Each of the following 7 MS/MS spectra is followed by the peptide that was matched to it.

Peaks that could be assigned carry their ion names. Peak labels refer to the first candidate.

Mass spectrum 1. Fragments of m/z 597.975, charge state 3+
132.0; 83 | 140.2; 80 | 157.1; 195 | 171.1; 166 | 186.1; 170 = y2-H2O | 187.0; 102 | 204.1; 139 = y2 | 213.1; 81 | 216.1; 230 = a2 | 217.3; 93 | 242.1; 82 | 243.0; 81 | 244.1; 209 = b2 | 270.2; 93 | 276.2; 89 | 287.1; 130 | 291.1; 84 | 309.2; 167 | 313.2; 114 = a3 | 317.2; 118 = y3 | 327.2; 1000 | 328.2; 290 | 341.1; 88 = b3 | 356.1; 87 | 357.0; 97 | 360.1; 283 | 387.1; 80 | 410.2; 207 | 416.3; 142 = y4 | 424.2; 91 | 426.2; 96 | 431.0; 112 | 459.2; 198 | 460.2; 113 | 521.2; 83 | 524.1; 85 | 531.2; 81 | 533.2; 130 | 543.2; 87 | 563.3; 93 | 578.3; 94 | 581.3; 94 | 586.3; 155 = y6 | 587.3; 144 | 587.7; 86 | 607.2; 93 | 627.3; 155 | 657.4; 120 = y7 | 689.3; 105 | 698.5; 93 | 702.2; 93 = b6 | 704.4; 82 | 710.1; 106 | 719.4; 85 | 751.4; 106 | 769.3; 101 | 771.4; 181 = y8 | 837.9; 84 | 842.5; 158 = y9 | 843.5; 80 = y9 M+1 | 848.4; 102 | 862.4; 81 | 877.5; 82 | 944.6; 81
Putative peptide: GWPDM[+15.9949]VFTANAGLVLGK
Conf.: 99%

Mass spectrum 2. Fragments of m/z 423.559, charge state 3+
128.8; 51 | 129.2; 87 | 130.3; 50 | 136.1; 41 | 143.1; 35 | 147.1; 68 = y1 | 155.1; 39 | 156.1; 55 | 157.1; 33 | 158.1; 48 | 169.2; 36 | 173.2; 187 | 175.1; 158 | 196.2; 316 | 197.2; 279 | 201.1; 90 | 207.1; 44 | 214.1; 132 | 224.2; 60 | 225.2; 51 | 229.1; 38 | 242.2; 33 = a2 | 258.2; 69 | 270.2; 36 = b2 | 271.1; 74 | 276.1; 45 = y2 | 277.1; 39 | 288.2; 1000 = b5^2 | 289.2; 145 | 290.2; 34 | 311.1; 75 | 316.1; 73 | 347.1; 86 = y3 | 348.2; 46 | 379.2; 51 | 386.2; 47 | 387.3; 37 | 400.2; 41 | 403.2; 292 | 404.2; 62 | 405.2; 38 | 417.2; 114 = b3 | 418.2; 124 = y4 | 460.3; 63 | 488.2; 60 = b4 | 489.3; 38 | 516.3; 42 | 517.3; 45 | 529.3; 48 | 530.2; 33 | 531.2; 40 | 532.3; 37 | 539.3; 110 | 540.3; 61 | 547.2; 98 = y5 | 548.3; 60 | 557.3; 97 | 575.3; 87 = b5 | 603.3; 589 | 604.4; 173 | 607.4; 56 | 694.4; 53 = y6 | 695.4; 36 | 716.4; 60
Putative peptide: RIFASFEAAEK
Conf.: 99%

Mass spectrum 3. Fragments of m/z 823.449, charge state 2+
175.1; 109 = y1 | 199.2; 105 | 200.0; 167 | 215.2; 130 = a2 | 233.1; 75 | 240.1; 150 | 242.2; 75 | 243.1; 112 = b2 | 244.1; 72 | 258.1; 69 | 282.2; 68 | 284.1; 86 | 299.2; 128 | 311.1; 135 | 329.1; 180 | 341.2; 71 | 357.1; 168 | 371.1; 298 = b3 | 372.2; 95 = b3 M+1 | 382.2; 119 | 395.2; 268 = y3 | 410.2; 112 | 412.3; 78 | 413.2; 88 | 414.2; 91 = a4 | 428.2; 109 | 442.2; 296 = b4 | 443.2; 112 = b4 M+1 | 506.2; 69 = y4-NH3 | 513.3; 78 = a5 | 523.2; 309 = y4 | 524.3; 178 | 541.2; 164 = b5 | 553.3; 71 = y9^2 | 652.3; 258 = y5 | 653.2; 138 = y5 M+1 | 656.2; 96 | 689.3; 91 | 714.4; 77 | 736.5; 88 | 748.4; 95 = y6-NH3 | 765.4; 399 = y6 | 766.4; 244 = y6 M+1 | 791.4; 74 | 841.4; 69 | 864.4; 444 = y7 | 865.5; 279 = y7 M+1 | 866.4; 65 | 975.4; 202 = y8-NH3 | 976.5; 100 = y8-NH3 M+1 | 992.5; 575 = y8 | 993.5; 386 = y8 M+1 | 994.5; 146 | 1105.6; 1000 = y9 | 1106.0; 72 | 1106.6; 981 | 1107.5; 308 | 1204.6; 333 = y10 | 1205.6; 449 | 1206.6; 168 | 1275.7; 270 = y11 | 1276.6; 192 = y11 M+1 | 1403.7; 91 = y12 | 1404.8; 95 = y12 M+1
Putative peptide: IEQAVLQVLEQGYR
Conf.: 99%

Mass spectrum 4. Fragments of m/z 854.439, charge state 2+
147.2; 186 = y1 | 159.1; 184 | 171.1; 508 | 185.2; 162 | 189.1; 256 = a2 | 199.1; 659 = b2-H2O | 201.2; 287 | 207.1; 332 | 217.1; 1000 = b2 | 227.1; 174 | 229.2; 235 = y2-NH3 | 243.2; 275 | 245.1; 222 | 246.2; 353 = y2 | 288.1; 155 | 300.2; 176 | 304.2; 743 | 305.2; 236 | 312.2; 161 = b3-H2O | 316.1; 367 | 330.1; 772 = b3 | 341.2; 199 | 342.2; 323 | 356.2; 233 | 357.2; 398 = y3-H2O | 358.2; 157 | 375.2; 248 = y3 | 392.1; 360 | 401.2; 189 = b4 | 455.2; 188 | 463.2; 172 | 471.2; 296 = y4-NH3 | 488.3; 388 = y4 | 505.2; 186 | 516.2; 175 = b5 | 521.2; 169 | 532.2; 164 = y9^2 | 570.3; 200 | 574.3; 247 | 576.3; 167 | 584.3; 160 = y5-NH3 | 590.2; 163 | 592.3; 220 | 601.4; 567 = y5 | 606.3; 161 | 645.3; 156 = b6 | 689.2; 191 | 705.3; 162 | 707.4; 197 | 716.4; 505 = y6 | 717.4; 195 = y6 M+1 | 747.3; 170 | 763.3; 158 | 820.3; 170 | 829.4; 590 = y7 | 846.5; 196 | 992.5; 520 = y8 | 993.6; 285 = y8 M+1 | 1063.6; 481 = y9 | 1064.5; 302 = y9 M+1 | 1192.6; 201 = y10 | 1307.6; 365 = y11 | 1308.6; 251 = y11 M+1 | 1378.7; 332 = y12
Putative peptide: TDLADEAYLDLLEVK
Conf.: 99%

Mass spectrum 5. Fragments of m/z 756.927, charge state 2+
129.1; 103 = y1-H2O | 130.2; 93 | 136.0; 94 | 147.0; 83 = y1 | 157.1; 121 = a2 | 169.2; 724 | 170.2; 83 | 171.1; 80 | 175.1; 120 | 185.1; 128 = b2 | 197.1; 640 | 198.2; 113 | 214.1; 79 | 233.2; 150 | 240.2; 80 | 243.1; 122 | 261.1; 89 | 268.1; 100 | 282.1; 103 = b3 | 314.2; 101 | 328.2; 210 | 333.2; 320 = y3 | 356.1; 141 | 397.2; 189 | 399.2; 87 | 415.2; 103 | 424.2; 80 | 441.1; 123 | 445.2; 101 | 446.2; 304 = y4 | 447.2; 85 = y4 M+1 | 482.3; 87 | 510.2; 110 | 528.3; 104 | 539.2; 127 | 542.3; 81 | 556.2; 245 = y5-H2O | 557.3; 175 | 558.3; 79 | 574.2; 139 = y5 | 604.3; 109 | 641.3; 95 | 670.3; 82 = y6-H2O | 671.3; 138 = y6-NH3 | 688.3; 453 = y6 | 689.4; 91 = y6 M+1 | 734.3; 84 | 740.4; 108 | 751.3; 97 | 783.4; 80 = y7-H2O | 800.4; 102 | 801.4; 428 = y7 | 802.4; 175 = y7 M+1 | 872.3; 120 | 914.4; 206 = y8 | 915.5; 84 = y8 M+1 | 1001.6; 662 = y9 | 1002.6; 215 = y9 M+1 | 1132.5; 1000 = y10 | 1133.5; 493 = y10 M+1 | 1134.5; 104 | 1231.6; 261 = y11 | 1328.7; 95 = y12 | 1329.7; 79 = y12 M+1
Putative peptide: IAPVMSLLNQIGEK
Conf.: 99%

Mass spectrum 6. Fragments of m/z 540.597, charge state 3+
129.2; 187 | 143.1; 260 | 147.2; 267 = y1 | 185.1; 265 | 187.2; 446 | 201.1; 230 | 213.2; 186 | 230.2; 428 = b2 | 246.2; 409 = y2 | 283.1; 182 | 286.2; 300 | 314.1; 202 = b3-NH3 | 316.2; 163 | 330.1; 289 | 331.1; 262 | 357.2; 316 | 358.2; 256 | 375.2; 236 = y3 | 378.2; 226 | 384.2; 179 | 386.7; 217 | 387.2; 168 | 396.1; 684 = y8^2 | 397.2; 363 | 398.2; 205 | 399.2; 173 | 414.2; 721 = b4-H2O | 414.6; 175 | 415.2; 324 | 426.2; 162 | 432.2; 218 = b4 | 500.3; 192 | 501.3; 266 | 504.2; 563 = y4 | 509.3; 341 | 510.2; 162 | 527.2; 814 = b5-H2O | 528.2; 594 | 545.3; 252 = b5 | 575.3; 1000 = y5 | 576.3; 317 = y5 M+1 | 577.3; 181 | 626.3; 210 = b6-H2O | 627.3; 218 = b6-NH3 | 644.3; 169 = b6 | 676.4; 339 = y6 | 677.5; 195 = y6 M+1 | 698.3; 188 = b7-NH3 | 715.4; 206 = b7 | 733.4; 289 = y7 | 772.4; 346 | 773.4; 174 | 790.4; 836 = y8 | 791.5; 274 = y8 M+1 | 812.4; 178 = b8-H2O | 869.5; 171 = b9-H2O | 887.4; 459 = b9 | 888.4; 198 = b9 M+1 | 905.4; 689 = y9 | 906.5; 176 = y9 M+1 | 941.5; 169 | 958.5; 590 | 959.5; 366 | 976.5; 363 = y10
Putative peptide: DNTTIVADGGTAEEVK
Conf.: 99%

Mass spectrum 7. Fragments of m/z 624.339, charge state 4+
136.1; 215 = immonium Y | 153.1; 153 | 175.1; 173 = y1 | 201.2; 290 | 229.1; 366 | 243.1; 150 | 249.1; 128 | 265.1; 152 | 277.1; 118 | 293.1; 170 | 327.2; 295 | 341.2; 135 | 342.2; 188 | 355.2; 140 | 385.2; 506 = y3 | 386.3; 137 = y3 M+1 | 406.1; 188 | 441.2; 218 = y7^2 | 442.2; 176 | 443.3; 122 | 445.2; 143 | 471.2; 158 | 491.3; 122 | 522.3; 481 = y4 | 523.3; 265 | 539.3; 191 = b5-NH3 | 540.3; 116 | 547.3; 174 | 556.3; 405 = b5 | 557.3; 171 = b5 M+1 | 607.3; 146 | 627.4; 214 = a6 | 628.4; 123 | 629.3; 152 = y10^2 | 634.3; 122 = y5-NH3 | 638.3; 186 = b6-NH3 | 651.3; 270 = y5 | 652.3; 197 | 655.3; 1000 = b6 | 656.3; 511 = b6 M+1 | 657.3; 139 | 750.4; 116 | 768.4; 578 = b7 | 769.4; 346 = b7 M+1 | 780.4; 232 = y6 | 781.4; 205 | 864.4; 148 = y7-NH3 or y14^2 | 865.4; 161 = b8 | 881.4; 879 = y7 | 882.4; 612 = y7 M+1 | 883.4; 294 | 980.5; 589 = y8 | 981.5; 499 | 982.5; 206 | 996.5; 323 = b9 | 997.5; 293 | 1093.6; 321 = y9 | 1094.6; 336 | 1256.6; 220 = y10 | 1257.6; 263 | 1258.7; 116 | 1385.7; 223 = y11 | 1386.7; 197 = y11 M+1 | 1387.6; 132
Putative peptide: KGELQVLPMIEYLVTEEHPIR
Conf.: 99%

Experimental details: The analysed material came from Trichodesmium erythraeum IMS101. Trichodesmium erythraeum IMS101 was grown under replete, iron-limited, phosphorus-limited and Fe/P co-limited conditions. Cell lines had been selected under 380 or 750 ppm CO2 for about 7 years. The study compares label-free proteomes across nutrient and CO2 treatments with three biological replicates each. Digestion protease: trypsin. Analysis was carried out on Orbitrap Fusion. Fragment masses are of low resolution, good to about 0.5 m/z.